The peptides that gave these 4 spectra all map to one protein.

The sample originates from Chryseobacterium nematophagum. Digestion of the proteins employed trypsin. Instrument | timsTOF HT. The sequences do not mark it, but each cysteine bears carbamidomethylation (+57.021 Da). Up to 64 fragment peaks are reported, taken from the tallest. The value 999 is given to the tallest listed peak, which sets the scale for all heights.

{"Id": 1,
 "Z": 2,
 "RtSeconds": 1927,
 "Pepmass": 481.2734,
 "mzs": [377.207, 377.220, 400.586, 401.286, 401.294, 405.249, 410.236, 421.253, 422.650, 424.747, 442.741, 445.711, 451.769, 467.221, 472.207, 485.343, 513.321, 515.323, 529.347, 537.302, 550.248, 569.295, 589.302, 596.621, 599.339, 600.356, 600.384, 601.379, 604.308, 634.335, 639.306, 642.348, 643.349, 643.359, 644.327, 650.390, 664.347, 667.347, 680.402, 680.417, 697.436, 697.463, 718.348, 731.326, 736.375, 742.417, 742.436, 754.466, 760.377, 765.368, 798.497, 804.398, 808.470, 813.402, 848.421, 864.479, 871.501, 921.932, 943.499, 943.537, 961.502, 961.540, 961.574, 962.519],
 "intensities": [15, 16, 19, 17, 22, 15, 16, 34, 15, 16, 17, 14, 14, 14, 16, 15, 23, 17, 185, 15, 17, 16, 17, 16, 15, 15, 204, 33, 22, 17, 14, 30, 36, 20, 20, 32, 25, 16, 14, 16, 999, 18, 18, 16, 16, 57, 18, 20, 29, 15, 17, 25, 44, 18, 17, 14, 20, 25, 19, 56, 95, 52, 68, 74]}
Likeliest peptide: YTPAQILR
Confidence in the match: high, 90%
Ions assigned: y3 = 401.286 | y4 = 529.347 | y5 = 600.384 | y6 = 697.436

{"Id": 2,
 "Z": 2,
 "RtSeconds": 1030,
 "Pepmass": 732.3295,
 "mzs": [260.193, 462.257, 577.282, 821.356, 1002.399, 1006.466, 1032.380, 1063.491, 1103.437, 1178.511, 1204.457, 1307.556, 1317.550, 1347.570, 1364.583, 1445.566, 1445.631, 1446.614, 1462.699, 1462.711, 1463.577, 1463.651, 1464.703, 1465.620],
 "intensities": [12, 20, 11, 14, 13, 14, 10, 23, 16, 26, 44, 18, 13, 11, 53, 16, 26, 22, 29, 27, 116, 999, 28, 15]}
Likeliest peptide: VGEDGGKEDDSDIK
Confidence in the match: very high, 99%
Ions assigned: y2 = 260.193 | y4 = 462.257 | y5 = 577.282 | y7 = 821.356 | y9 = 1006.466 | y10 = 1063.491 | y11 = 1178.511 | y12 = 1307.556 | y13 = 1364.583 | b10 = 1002.399 | b12 = 1204.457 | b13 = 1317.550 | y13-NH3 = 1347.570 | p = 1463.651

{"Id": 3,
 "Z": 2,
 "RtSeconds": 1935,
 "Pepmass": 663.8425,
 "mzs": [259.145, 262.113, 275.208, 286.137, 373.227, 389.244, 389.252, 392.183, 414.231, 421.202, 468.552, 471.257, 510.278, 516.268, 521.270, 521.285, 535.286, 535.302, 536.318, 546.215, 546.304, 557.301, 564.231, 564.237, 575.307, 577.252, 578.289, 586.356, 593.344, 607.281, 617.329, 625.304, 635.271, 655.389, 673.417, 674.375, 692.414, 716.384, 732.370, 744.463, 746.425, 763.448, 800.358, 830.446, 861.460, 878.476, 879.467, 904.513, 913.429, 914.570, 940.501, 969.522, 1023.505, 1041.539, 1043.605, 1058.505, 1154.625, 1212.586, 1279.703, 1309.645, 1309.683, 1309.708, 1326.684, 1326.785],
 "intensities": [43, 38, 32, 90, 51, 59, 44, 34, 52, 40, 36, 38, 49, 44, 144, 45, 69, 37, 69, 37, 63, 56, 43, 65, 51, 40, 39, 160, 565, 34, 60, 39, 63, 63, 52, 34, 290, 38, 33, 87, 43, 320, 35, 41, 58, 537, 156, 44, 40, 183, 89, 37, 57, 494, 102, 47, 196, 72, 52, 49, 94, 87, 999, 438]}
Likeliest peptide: GDIYDAVGFNKK
Confidence in the match: very high, 99%
Ions assigned: y2 = 275.208 | y3 = 389.252 | y4 = 536.318 | y5 = 593.344 | y6 = 692.414 | y7 = 763.448 | y8 = 878.476 | y9 = 1041.539 | y9²⁺ = 521.270 | y10 = 1154.625 | b3 = 286.137 | b5 = 564.231 | b6 = 635.271 | y7-NH3 = 746.425 | y8-NH3 = 861.460 | b5-H2O = 546.215 | int(DIY) = 392.183
Probably co-isolated: GVKEGIANSILVK, 2+, precursor 664.41. Ions: b5 = 471.257 | y7 = 744.463 | y9 = 914.570 | y10 = 1043.605

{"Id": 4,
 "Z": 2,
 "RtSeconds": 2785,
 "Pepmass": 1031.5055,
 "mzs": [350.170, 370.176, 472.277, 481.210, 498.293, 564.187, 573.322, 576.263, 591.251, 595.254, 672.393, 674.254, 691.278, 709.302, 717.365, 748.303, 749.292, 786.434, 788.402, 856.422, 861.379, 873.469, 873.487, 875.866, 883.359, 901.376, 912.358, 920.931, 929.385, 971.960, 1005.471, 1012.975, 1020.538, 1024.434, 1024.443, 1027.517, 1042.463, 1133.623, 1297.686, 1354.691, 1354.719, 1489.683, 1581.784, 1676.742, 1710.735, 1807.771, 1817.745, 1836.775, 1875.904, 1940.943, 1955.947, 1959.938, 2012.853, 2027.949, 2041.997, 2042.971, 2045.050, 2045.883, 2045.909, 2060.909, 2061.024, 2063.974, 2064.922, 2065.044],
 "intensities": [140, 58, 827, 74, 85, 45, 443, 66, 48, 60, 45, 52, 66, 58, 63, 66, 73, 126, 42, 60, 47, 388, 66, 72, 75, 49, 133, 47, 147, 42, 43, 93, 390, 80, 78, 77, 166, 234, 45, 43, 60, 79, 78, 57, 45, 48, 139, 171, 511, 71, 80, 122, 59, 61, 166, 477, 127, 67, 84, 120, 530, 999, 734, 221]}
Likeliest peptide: SVYMNNGYLFSNVTPVEK
Confidence in the match: very high, 99%
Ions assigned: y4 = 472.277 | y5 = 573.322 | y6 = 672.393 | y7 = 786.434 | y8 = 873.469 | y9 = 1020.538 | y10 = 1133.623 | y14 = 1581.784 | y16 = 1875.904 | b3 = 350.170 | b4 = 481.210 | b5 = 595.254 | b6 = 709.302 | b8 = 929.385 | b9 = 1042.463 | b13 = 1489.683 | b6-H2O = 691.278 | b7-H2O = 748.303 | b7-NH3 = 749.292 | b8-NH3 = 912.358 | b9-H2O = 1024.443

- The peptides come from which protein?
  Outer membrane protein assembly factor BamA (bamA, A0A3M7TE86).

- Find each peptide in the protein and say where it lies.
  YTPAQILR (55-62), GDIYDAVGFNKK (322-333), VGEDGGKEDDSDIK (334-347), SVYMNNGYLFSNVTPVEK (348-365).

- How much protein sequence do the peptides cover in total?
  6% of the protein: 52 of 846 residues.